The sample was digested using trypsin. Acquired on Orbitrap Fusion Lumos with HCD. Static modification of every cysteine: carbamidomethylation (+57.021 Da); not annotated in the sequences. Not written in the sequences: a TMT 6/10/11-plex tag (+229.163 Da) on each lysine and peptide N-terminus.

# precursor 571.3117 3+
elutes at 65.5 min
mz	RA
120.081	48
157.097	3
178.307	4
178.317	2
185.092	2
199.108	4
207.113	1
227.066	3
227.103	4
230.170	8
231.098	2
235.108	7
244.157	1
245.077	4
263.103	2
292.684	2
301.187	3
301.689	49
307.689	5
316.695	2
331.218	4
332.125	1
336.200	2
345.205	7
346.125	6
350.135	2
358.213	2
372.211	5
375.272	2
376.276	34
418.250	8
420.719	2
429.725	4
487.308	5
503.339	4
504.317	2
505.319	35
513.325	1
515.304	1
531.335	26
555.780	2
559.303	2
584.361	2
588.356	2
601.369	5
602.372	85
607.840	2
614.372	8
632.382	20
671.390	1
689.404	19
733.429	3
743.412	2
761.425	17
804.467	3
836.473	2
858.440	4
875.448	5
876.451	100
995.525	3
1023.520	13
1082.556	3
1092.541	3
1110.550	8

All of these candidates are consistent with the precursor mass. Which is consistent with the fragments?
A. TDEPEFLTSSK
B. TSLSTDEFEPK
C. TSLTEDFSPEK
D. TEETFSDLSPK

Candidate C: TSLTEDFSPEK. Per candidate, the matched b and y ions number 2 for A, 7 for B, 15 for C and 2 for D.

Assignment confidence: very high
Peak annotations: 120.081 imm F; 157.097 internal SP-CO; 185.092 internal SP; 199.108 internal PE-CO; 207.113 internal FS-CO; 227.066 internal ED-H2O; 227.103 internal PE; 230.170 whole tag; 231.098 internal TE; 235.108 internal FS; 244.157 y2-H2O(2+); 245.077 internal ED; 263.103 internal DF; 292.684 y3-H2O(2+); 301.689 y3(2+); 331.218 b1; 332.125 internal DFS-H2O; 336.200 y4-H2O(2+); 345.205 y4(2+); 346.125 internal TED; 350.135 internal DFS; 376.276 y1; 418.250 b2; 487.308 y2-H2O; 503.339 a3; 505.319 y2; 513.325 b3-H2O; 531.335 b3; 584.361 y3-H2O; 602.372 y3; 614.372 b4-H2O; 632.382 b4; 671.390 y4-H2O; 689.404 y4; 733.429 a5; 743.412 b5-H2O; 761.425 b5; 836.473 y5; 858.440 b6-H2O; 876.451 b6; 995.525 a7; 1023.520 b7; 1082.556 a8; 1092.541 b8-H2O; 1110.550 b8